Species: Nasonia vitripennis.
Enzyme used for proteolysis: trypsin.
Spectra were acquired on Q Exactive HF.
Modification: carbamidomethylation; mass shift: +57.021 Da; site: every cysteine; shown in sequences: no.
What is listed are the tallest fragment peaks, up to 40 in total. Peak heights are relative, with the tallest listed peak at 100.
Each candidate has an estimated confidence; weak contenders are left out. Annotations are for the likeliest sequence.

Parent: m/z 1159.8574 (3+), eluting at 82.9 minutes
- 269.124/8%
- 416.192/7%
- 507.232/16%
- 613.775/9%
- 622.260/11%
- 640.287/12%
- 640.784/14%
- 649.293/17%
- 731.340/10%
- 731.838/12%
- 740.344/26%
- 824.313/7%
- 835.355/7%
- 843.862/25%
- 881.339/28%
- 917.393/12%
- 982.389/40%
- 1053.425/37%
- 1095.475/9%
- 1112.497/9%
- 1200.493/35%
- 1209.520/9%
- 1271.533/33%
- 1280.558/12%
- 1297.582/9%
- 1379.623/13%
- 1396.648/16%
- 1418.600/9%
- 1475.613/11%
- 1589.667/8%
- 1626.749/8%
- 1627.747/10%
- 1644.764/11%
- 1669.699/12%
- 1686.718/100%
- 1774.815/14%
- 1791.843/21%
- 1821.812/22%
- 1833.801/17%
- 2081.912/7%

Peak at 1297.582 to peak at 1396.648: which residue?
The observed gap, 99.066, agrees with the residue mass of valine (V), 99.068.

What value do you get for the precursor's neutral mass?
3476.550 Da, where the mass equals 3 times (m/z − 1.00728).

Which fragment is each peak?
{"y4": 507.232, "y5 +D": 622.260, "y7 +SD": 824.313, "y8 +G": 881.339, "y9 +T": 982.389, "y10 +A": 1053.425, "y11 +F": 1200.493, "y12 +A": 1271.533, "y13 +F": 1418.600, "y14 +G": 1475.613, "y15 +N": 1589.667, "y16 +P": 1686.718, "y16 2+": 843.862, "y17 +F": 1833.801, "y17 2+": 917.393, "y19 +TF": 2081.912, "b10": 1112.497, "b11 2+ +N": 613.775, "b12 +A": 1297.582, "b12 2+": 649.293, "b13 +V": 1396.648, "b15 +TF": 1644.764, "b16 +F": 1791.843, "y16-NH3": 1669.699, "y16-NH3 2+": 835.355, "b10-NH3": 1095.475, "b11-NH3": 1209.520, "b12-NH3": 1280.558, "b12-H2O 2+": 640.287, "b12-NH3 2+": 640.784, "b13-NH3": 1379.623, "b14-H2O 2+": 740.344, "b15-H2O": 1626.749, "b15-NH3": 1627.747, "b16-NH3": 1774.815, "internal-PNG": 269.124, "internal-FPNG": 416.192}

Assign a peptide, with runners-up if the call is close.
QTFPGHESDINAVTFFPNGFAFATGSDDATCR (0.99)

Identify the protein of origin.
Guanine nucleotide-binding protein G(I)/G(S)/G(T) subunit beta-1 (A0A7M7QLJ8), residues 220 to 251 (other genes whose proteins hold it: 1).

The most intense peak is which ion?
The peak at m/z 1686.718 comes from y16, that is, the last 16 residues (PNGFAFATGSDDATCR), charge 1+.